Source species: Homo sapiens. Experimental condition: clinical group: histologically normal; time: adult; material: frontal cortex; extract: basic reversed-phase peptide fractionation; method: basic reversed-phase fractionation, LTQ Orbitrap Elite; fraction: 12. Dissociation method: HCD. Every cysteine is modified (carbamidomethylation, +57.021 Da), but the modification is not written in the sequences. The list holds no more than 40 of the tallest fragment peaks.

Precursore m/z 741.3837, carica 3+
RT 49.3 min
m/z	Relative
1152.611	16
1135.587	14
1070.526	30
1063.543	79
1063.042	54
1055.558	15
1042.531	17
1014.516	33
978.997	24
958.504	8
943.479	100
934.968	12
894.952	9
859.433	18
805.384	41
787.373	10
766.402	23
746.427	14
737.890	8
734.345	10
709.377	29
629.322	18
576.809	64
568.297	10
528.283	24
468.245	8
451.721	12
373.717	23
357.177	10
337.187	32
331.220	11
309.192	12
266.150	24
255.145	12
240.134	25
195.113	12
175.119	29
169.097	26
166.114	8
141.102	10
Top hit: PPAAPAGEGGPPAPPPN(+0.98)LTSNRR
Certainty: 70%
Runners-up: PPAAPAGEGGPPAPPPNLTSN(+0.98)RR, probability 30%
Localization is not certain.
From protein: Vesicle-associated membrane protein 2 (VAMP2, P63027)
Location: 9-31
Species: Homo sapiens
Observed mass: 2221.129 Da
Peak assignments for the leading candidate: y19²⁺ = 943.479, y22²⁺ M+1 = 1063.543, y10²⁺ = 576.809, y22²⁺ = 1063.042, b10 = 805.384, y21²⁺ = 1014.516, b4 = 337.187, b13 = 1070.526, y1 = 175.119, y13²⁺ = 709.377, internal PA = 169.097, internal PAA = 240.134, b3 = 266.150, y20²⁺ = 978.997, y9²⁺ = 528.283, y15²⁺ = 766.402, y6²⁺ = 373.717, y17²⁺ = 859.433, a13 = 1042.531, y10 = 1152.611, y9 = 1055.558, y6 = 746.427, y10-NH3 = 1135.587, a4 = 309.192, b2 = 195.113, y19-NH3²⁺ = 934.968, y2 = 331.220, y10-NH3²⁺ = 568.297, internal PA-CO = 141.102, b10-H2O = 787.373, y18²⁺ = 894.952, y8 = 958.504, y14²⁺ = 737.890, y2²⁺ = 166.114